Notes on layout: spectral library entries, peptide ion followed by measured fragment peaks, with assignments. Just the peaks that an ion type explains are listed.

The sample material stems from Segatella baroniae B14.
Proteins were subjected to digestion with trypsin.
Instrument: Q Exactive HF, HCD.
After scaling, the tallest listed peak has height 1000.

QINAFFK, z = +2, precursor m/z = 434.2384
Mz 84.045 ab 277 ion immonium Q-NH3
Mz 84.081 ab 401 ion immonium K-NH3
Mz 86.097 ab 397 ion immonium L/I
Mz 87.056 ab 183 ion immonium N
Mz 101.071 ab 167 ion a1
Mz 101.108 ab 49 ion immonium K
Mz 120.081 ab 1000 ion immonium F
Mz 129.102 ab 551 ion y1-H2O
Mz 130.086 ab 414 ion y1-NH3
Mz 147.112 ab 702 ion y1
Mz 158.092 ab 74 ion int NA-CO
Mz 186.087 ab 122 ion int NA
Mz 191.118 ab 29 ion int AF-CO
Mz 214.154 ab 315 ion a2
Mz 219.113 ab 59 ion int AF
Mz 224.139 ab 140 ion b2-H2O
Mz 225.122 ab 140 ion b2-NH3
Mz 228.134 ab 21 ion int IN
Mz 242.149 ab 27 ion b2
Mz 267.148 ab 68 ion int FF-CO
Mz 276.169 ab 102 ion y2-H2O
Mz 277.152 ab 36 ion y2-NH3
Mz 294.180 ab 670 ion y2
Mz 295.144 ab 34 ion int FF
Mz 299.173 ab 55 ion int INA
Mz 333.155 ab 227 ion int NAF
Mz 338.181 ab 110 ion b3-H2O
Mz 339.165 ab 397 ion b3-NH3
Mz 409.219 ab 369 ion b4-H2O
Mz 410.204 ab 144 ion b4-NH3
Mz 424.221 ab 17 ion y3-NH3
Mz 425.233 ab 575 ion prec-H2O^2
Mz 441.249 ab 290 ion y3
Mz 480.223 ab 21 ion int NAFF
Mz 512.291 ab 230 ion y4
Mz 556.287 ab 279 ion b5-H2O
Mz 609.302 ab 152 ion y5-NH3
Mz 626.328 ab 380 ion y5
Mz 703.355 ab 41 ion b6-H2O
Mz 739.411 ab 36 ion y6
Estimated probability: 99%

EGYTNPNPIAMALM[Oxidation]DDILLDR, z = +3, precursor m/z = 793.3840
Mz 175.119 ab 315 ion y1
Mz 183.149 ab 253 ion int PI-CO
Mz 187.071 ab 46 ion b2
Mz 203.085 ab 89 ion int AM
Mz 211.144 ab 80 ion int PI
Mz 212.103 ab 365 ion int NP
Mz 216.099 ab 69 ion int TN
Mz 263.070 ab 69 ion int M[Oxidation]D
Mz 273.119 ab 61 ion y2-NH3
Mz 282.181 ab 170 ion int PIA
Mz 290.146 ab 175 ion y2
Mz 309.155 ab 78 ion int PNP
Mz 332.123 ab 75 ion b3-H2O
Mz 350.134 ab 67 ion b3
Mz 378.096 ab 105 ion int M[Oxidation]DD
Mz 403.229 ab 322 ion y3
Mz 422.241 ab 136 ion int PNPI
Mz 433.172 ab 173 ion b4-H2O
Mz 471.747 ab 55 ion y8-CH4SO^2
Mz 484.258 ab 52 ion int PIAMA
Mz 491.183 ab 81 ion int LM[Oxidation]DD
Mz 493.278 ab 141 ion int PNPIA
Mz 503.748 ab 53 ion y8^2
Mz 516.314 ab 523 ion y4
Mz 528.292 ab 64 ion y9-CH4SO^2
Mz 547.215 ab 202 ion b5-H2O
Mz 560.288 ab 82 ion y9^2
Mz 565.225 ab 155 ion b5
Mz 624.317 ab 76 ion int PNPIAM
Mz 629.400 ab 535 ion y5
Mz 744.425 ab 494 ion y6
Mz 759.298 ab 243 ion b7-NH3
Mz 769.919 ab 53 ion y14-CH4SO^2
Mz 776.320 ab 505 ion b7
Mz 801.923 ab 61 ion y14^2
Mz 859.452 ab 1000 ion y7
Mz 873.373 ab 127 ion b8
Mz 942.489 ab 699 ion y8-CH4SO
Mz 968.450 ab 49 ion b9-H2O
Mz 969.425 ab 84 ion b9-NH3
Mz 986.459 ab 115 ion b9
Mz 988.476 ab 64 ion y8-H2O
Mz 1006.487 ab 813 ion y8
Mz 1039.481 ab 100 ion b10-H2O
Mz 1040.470 ab 139 ion b10-NH3
Mz 1055.573 ab 600 ion y9-CH4SO
Mz 1057.493 ab 435 ion b10
Mz 1119.572 ab 550 ion y9
Mz 1126.609 ab 384 ion y10-CH4SO
Mz 1171.515 ab 56 ion b11-NH3
Mz 1188.539 ab 76 ion b11
Mz 1190.606 ab 424 ion y10
Mz 1242.539 ab 59 ion b12-NH3
Mz 1257.651 ab 296 ion y11-CH4SO
Mz 1321.650 ab 257 ion y11
Mz 1328.690 ab 455 ion y12-CH4SO
Mz 1392.686 ab 438 ion y12
Mz 1538.828 ab 111 ion y14-CH4SO
Mz 1602.820 ab 94 ion y14
Estimated probability: 99%

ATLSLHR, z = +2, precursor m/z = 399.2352
Mz 60.045 ab 20 ion immonium S
Mz 74.061 ab 98 ion immonium T
Mz 86.097 ab 996 ion immonium L/I
Mz 110.072 ab 213 ion immonium H
Mz 112.087 ab 24 ion immonium R-NH3
Mz 145.097 ab 421 ion a2
Mz 155.081 ab 78 ion b2-H2O
Mz 158.092 ab 27 ion y1-NH3
Mz 173.092 ab 325 ion b2
Mz 173.129 ab 53 ion int LS-CO
Mz 175.119 ab 328 ion y1
Mz 187.144 ab 274 ion int TL-CO
Mz 197.129 ab 68 ion int TL-H2O
Mz 201.124 ab 68 ion int LS
Mz 215.140 ab 76 ion int TL
Mz 256.651 ab 82 ion y4^2
Mz 268.165 ab 106 ion b3-H2O
Mz 295.151 ab 52 ion y2-NH3
Mz 302.170 ab 14 ion int TLS
Mz 304.188 ab 25 ion y5-H2O^2
Mz 312.178 ab 175 ion y2
Mz 313.193 ab 171 ion y5^2
Mz 338.181 ab 25 ion int SLH
Mz 354.712 ab 54 ion y6-H2O^2
Mz 355.197 ab 39 ion b4-H2O
Mz 363.717 ab 98 ion y6^2
Mz 373.209 ab 13 ion b4
Mz 390.228 ab 49 ion prec-H2O^2
Mz 425.262 ab 220 ion y3
Mz 451.268 ab 16 ion int LSLH
Mz 494.281 ab 37 ion y4-H2O
Mz 495.271 ab 46 ion y4-NH3
Mz 512.295 ab 1000 ion y4
Mz 607.365 ab 25 ion y5-H2O
Mz 608.354 ab 30 ion y5-NH3
Mz 625.379 ab 466 ion y5
Mz 726.432 ab 47 ion y6
Estimated probability: 99%